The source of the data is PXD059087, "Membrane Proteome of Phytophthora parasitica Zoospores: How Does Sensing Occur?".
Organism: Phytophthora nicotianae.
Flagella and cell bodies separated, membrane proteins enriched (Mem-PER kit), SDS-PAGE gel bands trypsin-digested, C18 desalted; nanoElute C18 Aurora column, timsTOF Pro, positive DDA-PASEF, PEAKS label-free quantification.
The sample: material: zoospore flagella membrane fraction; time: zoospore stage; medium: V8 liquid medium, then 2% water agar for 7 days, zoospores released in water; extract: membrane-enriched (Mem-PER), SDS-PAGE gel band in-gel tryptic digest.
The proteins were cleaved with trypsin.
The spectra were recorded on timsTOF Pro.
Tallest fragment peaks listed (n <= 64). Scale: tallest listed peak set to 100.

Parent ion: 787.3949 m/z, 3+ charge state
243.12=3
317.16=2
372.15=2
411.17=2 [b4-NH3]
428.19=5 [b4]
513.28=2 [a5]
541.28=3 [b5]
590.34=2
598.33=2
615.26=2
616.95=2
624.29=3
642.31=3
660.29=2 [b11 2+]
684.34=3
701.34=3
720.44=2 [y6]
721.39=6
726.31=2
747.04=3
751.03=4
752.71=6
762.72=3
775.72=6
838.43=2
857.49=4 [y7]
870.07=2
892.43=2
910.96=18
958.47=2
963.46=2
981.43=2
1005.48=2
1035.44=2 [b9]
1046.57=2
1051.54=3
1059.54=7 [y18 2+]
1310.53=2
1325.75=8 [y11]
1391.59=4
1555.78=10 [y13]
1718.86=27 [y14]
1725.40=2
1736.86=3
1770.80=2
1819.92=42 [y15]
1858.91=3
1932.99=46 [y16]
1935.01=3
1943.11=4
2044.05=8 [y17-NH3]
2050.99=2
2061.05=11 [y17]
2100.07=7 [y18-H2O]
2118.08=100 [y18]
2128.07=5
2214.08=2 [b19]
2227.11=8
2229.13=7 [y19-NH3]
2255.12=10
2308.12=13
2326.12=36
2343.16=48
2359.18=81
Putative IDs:
1. NQGQLTYDDFHALHEAFILK	0.99
Modifications: none | Calculated monoisotopic mass: 2359.1597 Da | Error: +1.3 ppm | Intensity explained: 48% | From protein: Mitochondrial Carrier (MC) Family (AM587_10010951, W2IVK9) | Residues: 78-97 | Stretches of unproven order: N1-Q2, F10-H11, A12-L13, E15-L19